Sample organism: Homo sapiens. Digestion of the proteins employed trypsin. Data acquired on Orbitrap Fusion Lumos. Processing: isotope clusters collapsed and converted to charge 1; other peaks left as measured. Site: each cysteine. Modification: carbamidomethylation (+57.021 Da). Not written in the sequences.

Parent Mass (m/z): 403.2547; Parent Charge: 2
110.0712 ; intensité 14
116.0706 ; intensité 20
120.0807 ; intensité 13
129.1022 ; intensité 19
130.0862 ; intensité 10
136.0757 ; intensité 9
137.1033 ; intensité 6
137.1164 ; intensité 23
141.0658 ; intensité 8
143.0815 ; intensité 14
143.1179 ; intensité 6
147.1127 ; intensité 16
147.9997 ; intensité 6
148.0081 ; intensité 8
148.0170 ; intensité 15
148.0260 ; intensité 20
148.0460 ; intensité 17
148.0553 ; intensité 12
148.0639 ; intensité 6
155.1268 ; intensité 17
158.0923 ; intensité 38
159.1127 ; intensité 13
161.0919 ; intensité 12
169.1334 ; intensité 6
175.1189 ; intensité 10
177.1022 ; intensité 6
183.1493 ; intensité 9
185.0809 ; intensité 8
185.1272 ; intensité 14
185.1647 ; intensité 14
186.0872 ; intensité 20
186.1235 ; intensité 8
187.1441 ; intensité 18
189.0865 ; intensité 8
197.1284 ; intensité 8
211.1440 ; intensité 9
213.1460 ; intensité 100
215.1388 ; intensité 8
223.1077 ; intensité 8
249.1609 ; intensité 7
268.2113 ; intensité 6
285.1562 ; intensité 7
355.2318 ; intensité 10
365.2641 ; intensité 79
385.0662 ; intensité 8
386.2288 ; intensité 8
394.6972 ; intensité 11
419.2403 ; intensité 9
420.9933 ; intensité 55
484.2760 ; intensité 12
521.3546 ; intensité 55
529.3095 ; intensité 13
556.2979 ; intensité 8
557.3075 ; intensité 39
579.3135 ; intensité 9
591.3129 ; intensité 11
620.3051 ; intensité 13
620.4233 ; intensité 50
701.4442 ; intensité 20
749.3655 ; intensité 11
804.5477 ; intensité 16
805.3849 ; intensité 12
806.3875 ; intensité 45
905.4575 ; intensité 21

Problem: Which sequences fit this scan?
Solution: NAVGVPIK[+8.0142] (confidence 99%)

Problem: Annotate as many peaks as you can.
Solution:
mz,ion
155.1268,y1
268.2113,y2
365.2641,y3
521.3546,y5
620.4233,y6
186.0872,b2
285.1562,b3
137.1164,y1-H2O
158.0923,a2

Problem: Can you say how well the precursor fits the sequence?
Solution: m/z calculated: 403.2547. Resulting error: 0.0 ppm.

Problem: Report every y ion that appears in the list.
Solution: y1, y2, y3, y5 and y6.

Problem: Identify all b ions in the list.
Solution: b2 and b3.

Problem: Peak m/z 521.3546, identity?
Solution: Peak at m/z 521.3546, assigned y5: the last 5 residues (GVPIK), charge 1+.